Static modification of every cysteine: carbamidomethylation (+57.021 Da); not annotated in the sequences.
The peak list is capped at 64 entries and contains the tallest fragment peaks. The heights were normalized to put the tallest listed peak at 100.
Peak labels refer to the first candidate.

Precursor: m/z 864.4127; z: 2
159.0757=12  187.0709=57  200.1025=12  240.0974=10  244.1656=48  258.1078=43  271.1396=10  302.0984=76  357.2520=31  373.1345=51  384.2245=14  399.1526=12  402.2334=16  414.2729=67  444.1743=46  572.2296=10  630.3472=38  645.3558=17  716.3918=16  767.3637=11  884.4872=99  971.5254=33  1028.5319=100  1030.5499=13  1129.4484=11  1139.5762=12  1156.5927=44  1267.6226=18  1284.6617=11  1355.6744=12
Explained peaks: 159.08 a2, 187.07 b2, 200.10 internal-AQ, 244.17 y2, 258.11 internal-ADA, 271.14 internal-AAQ, 302.10 b3, 373.13 b4, 384.22 y4-H2O, 402.23 y4, 444.17 b5, 572.23 b6, 645.36 y7, 716.39 y8, 884.49 y10, 971.53 y11, 1028.53 y12, 1139.58 y13-NH3, 1156.59 y13, 1267.62 y14-NH3, 1284.66 y14, 1355.67 y15
Match: DADAAQQGSPAAGSVGTPK, 99%
Modifications: none
Theoretical neutral mass: 1726.8122 Da
Precursor mass error: -0.8 ppm
Explained intensity: 80%
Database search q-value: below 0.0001
From protein: Clathrin light chain (A0A3Q7HCQ3)
Protein positions: 389-407
Protein's organism: Solanum lycopersicum
Residues the ladder does not order: D1-A2, P10-A11, G13-V15, G16-T17, P18-K19

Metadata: Taxon: Solanum lycopersicum. Stamens ground, lysed in SDT buffer, FASP tryptic digestion, nano-UPLC coupled to Q Exactive Plus orbitrap mass spectrometer. Recorded for this sample: strain: Micro-Tom; material: stamens from 10 mm floral buds. The protein sample was treated with trypsin for digestion.